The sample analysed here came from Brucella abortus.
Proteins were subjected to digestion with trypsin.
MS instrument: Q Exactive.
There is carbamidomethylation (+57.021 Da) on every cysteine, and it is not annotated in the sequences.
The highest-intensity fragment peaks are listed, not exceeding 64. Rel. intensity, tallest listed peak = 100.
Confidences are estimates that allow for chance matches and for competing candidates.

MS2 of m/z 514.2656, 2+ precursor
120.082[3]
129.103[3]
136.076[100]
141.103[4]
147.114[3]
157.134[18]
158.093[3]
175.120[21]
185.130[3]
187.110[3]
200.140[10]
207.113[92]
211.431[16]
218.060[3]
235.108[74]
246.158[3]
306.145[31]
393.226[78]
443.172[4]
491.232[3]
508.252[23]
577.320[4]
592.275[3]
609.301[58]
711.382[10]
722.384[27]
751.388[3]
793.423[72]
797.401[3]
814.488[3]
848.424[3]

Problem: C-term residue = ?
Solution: R, arginine.

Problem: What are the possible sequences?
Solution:
1. AYAITN(deam)FAR - 0.99

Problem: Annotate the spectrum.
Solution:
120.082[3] F immonium
129.103[3] n/a
136.076[100] Y immonium
141.103[4] n/a
147.114[3] n/a
157.134[18] internal-AI-28
158.093[3] y1-17
175.120[21] y1
185.130[3] internal-AI
187.110[3] n/a
200.140[10] n/a
207.113[92] a2
211.431[16] n/a
218.060[3] n/a
235.108[74] b2
246.158[3] y2
306.145[31] b3
393.226[78] y3
443.172[4] n/a
491.232[3] n/a
508.252[23] y4
577.320[4] n/a
592.275[3] y5-17
609.301[58] y5
711.382[10] n/a
722.384[27] y6
751.388[3] n/a
793.423[72] y7
797.401[3] n/a
814.488[3] n/a
848.424[3] n/a

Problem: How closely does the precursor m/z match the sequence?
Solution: The theoretical m/z is 514.2640, which gives an error of +3.1 ppm.

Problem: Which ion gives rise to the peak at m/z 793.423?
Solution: The ion at m/z 793.423 is y7, corresponding to the last 7 residues (AITNFAR), charge 1+.